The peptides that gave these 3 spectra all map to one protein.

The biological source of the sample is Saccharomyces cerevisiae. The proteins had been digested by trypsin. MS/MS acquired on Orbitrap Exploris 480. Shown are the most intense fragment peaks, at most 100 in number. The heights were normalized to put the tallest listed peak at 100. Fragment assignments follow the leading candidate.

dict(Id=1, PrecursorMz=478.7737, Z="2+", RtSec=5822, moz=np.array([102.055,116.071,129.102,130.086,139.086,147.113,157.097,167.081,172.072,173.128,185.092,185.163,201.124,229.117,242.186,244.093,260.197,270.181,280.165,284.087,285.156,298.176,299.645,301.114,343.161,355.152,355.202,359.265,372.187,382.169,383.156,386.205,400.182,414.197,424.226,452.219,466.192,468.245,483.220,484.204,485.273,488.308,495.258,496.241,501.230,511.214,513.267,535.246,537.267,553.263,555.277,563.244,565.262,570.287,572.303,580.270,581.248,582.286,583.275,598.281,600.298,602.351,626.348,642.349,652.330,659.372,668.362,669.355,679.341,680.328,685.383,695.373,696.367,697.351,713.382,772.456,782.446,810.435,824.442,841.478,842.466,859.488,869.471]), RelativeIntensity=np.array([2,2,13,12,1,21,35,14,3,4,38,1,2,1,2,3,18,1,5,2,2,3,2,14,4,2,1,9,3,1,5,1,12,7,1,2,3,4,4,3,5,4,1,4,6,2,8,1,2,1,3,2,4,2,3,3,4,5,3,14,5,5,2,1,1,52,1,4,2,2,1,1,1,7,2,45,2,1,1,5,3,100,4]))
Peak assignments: y1 147.113, y2 260.197, y3 359.265, y4 488.308, y5 602.351, y6 659.372, y7 772.456, y8 859.488, b2 185.092, b3 298.176, b4 355.202, b6 598.281, b7 697.351, b8 810.435, y1-H2O 129.102, y1-NH3 130.086, y2-H2O 242.186, y6-NH3 642.349, y8-H2O 841.478, y8-NH3 842.466, b2-H2O 167.081, b3-H2O 280.165, b5-NH3 452.219, b6-H2O 580.270, b7-H2O 679.341, b7-NH3 680.328, a2 157.097, a3 270.181, a6 570.287, a7 669.355, a8 782.446, internal GN 172.072, internal SI-CO 173.128, internal SI 201.124, internal EV 229.117, internal NE 244.093, internal IGN 285.156, internal GNE 301.114, internal NEV 343.161, internal SIGN 372.187, internal GNEV 400.182, internal IGNE 414.197, immonium E 102.055
ID: PSIGNEVLK
Match confidence: 99%
Other possibilities: none close

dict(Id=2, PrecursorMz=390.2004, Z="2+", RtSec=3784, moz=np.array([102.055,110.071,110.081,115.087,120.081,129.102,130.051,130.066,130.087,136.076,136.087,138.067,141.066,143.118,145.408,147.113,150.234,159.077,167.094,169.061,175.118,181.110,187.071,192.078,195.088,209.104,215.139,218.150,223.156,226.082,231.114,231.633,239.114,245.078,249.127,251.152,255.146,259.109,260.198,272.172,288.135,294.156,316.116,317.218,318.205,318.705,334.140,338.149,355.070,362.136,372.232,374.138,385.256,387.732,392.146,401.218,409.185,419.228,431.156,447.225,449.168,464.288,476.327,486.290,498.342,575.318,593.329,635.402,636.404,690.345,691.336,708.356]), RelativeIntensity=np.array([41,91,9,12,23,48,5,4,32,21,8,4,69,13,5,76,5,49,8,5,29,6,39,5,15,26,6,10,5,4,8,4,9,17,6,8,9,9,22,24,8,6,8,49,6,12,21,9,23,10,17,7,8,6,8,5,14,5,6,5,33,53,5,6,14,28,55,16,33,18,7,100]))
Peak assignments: y1 147.113, y2 260.198, y3 317.218, y4 464.288, y5 593.329, y6 708.356, b2 187.071, b3 316.116, y1-H2O 129.102, y1-NH3 130.087, y5-H2O 575.318, y6-H2O 690.345, y6-NH3 691.336, b2-H2O 169.061, a2 159.077, internal N(deam)E 245.078, internal EFG 334.140, internal N(deam)EF-H2O 374.138, internal N(deam)EF 392.146, internal EFGI 447.225, internal N(deam)EFG 449.168, immonium E 102.055, immonium F 120.081
ID: AN(deam)EFGIK
Match confidence: 99%
Other possibilities: none close

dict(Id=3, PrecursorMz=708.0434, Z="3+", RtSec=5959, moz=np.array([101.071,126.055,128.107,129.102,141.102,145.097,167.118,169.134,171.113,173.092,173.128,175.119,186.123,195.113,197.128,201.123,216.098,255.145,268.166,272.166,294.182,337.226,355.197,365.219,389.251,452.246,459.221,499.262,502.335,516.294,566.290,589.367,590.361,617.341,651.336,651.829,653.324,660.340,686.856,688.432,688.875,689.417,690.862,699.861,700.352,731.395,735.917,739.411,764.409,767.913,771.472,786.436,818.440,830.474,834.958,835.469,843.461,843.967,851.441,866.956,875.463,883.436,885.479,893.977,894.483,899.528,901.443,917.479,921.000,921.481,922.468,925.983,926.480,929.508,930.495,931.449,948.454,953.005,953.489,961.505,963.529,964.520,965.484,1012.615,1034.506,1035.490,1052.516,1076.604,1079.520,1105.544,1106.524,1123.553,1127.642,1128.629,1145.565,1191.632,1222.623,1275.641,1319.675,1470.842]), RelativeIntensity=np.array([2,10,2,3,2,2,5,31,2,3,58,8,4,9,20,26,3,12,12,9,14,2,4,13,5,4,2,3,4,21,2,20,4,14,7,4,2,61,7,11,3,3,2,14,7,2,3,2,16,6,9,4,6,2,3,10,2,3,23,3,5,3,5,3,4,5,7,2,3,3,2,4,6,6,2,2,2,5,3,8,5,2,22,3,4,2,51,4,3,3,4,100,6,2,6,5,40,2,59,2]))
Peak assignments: y1 175.119, y3 389.251, y4 502.335, y5 589.367, y6 688.432, y7 835.469, y8 963.529, y9 1076.604, y10 1191.632, y11++ 688.875, y12++ 739.411, y13++ 767.913, y14++ 818.440, y15++ 875.463, y16++ 925.983, y17++ 961.505, b2 201.123, y3-H2O++ 186.123, y7-CH4SO 771.472, y8-CH4SO 899.528, y9-CH4SO 1012.615, y10-CH4SO 1127.642, y13-CH4SO++ 735.917, y14-CH4SO++ 786.436, y15-CH4SO++ 843.461, y15-NH3++ 866.956, y16-NH3++ 917.479, y17-CH4SO++ 929.508, b4-H2O 355.197, a2 173.128, internal GTK(cam)D 459.221, immonium Q 101.071, y15-CH4SO++ M+1 843.967, y16++ M+1 926.480
ID: SIATNTGTK(cam)DLQM(ox)VSLTLR
Match confidence: 90%
Other possibilities: none close

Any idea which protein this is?
Prohibitin-1 (PHB1, P40961).

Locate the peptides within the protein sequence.
SIATNTGTKDLQMVSLTLR (77-95), PSIGNEVLK (122-130), ANEFGIK (160-166).

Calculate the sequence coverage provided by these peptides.
In residues: 35 of 287, or 12%.